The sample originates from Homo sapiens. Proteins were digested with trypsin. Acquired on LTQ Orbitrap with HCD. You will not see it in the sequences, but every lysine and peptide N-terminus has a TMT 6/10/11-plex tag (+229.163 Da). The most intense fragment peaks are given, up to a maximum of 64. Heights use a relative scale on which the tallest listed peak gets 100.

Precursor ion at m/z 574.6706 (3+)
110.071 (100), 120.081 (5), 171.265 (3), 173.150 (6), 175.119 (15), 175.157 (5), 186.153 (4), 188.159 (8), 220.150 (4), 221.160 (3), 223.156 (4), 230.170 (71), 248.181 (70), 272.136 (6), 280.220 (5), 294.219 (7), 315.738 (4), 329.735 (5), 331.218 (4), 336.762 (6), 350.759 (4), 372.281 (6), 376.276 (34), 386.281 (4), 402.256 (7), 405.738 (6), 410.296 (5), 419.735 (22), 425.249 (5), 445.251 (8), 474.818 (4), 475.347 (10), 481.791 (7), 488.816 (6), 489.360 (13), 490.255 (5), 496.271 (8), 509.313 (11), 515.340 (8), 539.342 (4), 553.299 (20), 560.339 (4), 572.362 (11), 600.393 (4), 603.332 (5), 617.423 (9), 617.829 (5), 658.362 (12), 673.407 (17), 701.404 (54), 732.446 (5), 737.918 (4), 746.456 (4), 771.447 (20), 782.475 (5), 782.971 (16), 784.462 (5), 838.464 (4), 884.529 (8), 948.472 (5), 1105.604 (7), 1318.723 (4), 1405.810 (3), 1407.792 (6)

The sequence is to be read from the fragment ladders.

The 3+ precursor at m/z 574.6706 corresponds to a neutral mass of 1720.990 Da.

y ions read from the C-terminal end; the starting point is water plus a proton (19.018):
y1 175.119: +156.101 = R
y ion 445.251: +270.132 = a gap that may be N + R (this step gives no order)
y ion 658.362: +213.111 = a gap that may be G + R, or N + V (this step gives no order)
y ion 771.447: +113.085 = L/I
y ion 884.529: +113.082 = L/I
From the final y ion to the whole peptide (MH+): 837.47 = a stretch that the mass alone does not identify

Stepping through the b ions from the N-terminus, beginning from a proton (1.007):
b1 331.218: +330.211 = T with the terminal +229.16
b2 402.256: +71.038 = A
b3 515.340: +113.084 = L/I
b4 572.362: +57.022 = G
b5 701.404: +129.042 = E
b6 838.464: +137.060 = H

The steps fix TALGEHLL[213.111][270.132]R, where a mass stands for residues that they leave open. Mass does not tell L from I, so L stands for either.

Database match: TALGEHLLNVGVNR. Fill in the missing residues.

213.111 = NV (calculated 213.111)
270.132 = GVN (calculated 270.133)
Calculated mass 1720.979 Da; observed 1720.990 Da.

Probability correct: 90%
Peaks accounted for: H immonium = 110.071 | y1 = 175.119 | cleaved tag = 230.170 | y2-17 = 272.136 | b1 = 331.218 | b2 = 402.256 | b6^2 = 419.735 | y4 = 445.251 | b3 = 515.340 | b4 = 572.362 | y6 = 658.362 | a5 = 673.407 | b5 = 701.404 | y7 = 771.447 | b6 = 838.464 | y8 = 884.529